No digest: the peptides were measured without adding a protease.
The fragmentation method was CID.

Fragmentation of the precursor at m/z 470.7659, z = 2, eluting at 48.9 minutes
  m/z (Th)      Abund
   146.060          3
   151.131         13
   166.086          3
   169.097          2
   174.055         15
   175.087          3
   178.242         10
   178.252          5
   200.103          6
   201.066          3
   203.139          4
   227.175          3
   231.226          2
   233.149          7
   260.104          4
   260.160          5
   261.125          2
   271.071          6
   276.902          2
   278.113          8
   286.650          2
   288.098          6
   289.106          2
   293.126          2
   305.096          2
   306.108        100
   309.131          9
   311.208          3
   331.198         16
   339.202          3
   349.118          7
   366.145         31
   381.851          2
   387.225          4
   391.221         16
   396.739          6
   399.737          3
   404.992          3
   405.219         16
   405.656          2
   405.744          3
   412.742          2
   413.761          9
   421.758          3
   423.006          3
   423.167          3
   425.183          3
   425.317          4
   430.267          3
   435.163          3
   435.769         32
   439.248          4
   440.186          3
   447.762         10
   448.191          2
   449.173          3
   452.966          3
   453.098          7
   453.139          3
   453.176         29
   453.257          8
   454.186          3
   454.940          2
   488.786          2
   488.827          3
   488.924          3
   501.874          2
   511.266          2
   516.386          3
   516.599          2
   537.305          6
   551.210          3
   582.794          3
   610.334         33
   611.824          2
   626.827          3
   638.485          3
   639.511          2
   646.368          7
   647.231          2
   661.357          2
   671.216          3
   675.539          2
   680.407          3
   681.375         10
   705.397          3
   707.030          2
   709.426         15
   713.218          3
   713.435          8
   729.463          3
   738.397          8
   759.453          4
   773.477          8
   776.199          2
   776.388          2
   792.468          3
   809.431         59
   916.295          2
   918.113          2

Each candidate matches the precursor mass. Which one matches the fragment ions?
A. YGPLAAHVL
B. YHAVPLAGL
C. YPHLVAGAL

C: YPHLVAGAL. Matches (b and y ions) = 2 for A, 4 for B and 12 for C.

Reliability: confident
Assignments:
internal AGA	200.10
y2+	203.14
y3+	260.16
b2+	261.13
y4+	331.20
b8++	405.22
y5+	430.27
b4+	511.27
b5+	610.33
y7+	680.41
b6+	681.38
b7+	738.40
b8+	809.43